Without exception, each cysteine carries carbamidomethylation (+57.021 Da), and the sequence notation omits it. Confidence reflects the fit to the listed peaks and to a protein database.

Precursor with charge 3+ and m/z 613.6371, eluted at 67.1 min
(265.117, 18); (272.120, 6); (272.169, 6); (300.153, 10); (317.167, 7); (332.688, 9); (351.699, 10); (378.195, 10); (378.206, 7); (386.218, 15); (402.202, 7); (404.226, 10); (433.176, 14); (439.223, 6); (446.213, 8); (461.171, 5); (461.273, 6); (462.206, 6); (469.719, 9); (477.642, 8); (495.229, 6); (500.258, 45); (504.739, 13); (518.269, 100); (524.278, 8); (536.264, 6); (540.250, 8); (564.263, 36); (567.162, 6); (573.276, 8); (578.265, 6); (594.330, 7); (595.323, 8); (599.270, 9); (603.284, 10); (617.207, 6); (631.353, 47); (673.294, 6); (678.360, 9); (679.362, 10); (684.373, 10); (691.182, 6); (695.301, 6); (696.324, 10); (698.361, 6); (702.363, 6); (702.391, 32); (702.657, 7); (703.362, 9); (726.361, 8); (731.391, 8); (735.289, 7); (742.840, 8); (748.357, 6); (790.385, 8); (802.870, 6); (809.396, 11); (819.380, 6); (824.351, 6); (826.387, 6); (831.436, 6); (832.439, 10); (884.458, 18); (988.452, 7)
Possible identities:
1. LADTYLMEAEALGGTGAR (prob. 90%)
Mods: none
Chemical formula: C78H127N21O28S
Error: +0.8 ppm
Intensity explained: 52%
Cleavages seen: 7 of 17
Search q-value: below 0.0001
Organism: Flavobacterium johnsoniae
Observed mass: 1837.889 Da
Residues the ladder does not order: L1-D3, T4-Y5, L6-A9, T15-R18
Assigned peaks:
(265.117, 18) "int TY"; (272.120, 6) "none"; (272.169, 6) "none"; (300.153, 10) "b3"; (317.167, 7) "none"; (332.688, 9) "none"; (351.699, 10) "y8^2"; (378.195, 10) "none"; (378.206, 7) "int TYL"; (386.218, 15) "y4-H2O"; (402.202, 7) "none"; (404.226, 10) "y4"; (433.176, 14) "none"; (439.223, 6) "none"; (446.213, 8) "none"; (461.171, 5) "int MEAE"; (461.273, 6) "none"; (462.206, 6) "none"; (469.719, 9) "none"; (477.642, 8) "none"; (495.229, 6) "none"; (500.258, 45) "y6-H2O"; (504.739, 13) "none"; (518.269, 100) "y6"; (524.278, 8) "none"; (536.264, 6) "none"; (540.250, 8) "none"; (564.263, 36) "b5"; (567.162, 6) "none"; (573.276, 8) "none"; (578.265, 6) "none"; (594.330, 7) "none"; (595.323, 8) "none"; (599.270, 9) "none"; (603.284, 10) "none"; (617.207, 6) "none"; (631.353, 47) "y7"; (673.294, 6) "none"; (678.360, 9) "none"; (679.362, 10) "none"; (684.373, 10) "y8-H2O"; (691.182, 6) "none"; (695.301, 6) "none"; (696.324, 10) "none"; (698.361, 6) "none"; (702.363, 6) "none"; (702.391, 32) "y8"; (702.657, 7) "none"; (703.362, 9) "none"; (726.361, 8) "none"; (731.391, 8) "none"; (735.289, 7) "none"; (742.840, 8) "none"; (748.357, 6) "none"; (790.385, 8) "b7-H2O"; (802.870, 6) "none"; (809.396, 11) "none"; (819.380, 6) "y16-NH3^2"; (824.351, 6) "none"; (826.387, 6) "none"; (831.436, 6) "y9"; (832.439, 10) "none"; (884.458, 18) "y10-H2O"; (988.452, 7) "none"

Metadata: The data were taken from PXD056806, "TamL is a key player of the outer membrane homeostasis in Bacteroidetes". The sample originates from Flavobacterium johnsoniae. Sample details: medium: CYE medium. Enzymatic digestion was performed using trypsin. Data were collected on timsTOF Pro.